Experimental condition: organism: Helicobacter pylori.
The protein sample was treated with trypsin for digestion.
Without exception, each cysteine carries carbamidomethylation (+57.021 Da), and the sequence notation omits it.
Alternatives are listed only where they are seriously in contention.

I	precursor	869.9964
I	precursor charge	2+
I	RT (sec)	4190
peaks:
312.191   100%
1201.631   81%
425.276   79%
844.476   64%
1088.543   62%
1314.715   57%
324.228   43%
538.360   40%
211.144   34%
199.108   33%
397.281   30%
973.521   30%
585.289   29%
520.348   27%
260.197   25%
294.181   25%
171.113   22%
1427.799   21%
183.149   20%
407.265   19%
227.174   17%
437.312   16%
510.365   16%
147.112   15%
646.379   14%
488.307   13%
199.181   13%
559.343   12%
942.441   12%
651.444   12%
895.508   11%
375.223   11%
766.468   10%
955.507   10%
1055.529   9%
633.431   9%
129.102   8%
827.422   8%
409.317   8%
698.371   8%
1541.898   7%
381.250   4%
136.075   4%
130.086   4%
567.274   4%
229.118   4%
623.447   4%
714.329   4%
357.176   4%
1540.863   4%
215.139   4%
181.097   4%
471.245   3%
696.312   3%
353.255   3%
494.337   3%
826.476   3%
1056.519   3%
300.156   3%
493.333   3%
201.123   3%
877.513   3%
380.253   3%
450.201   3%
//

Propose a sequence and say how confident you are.
TPLLLLDEPTSALDLK (99%)

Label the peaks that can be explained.
312.191 → b3
1201.631 → y11
425.276 → b4
844.476 → y8
1088.543 → y10
1314.715 → y12
324.228 → int PLL
538.360 → b5
211.144 → int PL
199.108 → b2
397.281 → a4
973.521 → y9
585.289 → int PTSALD
520.348 → b5-18
260.197 → y2
294.181 → b3-18
171.113 → a2
1427.799 → y13
183.149 → int PL-28
407.265 → b4-18
227.174 → int LL
437.312 → int PLLL
510.365 → a5
147.112 → y1
646.379 → y6
488.307 → y4
199.181 → int LL-28
559.343 → y5
651.444 → b6
895.508 → b8
375.223 → y3
766.468 → b7
955.507 → y9-18
633.431 → b6-18
129.102 → y1-18
130.086 → y1-17
229.118 → int LD
623.447 → a6
357.176 → int PTSA
181.097 → b2-18
471.245 → int LLDE
300.156 → int ALD
201.123 → int LD-28

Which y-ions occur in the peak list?
y1, y2, y3, y4, y5, y6, y8, y9, y10, y11, y12 and y13.

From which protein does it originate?
Probable iron chelatin transport ATP-binding protein HP_0888 (HP_0888, O05732, Helicobacter pylori), residues 158 to 173.

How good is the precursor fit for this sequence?
The computed m/z is 869.9955; the error is therefore +1.1 ppm.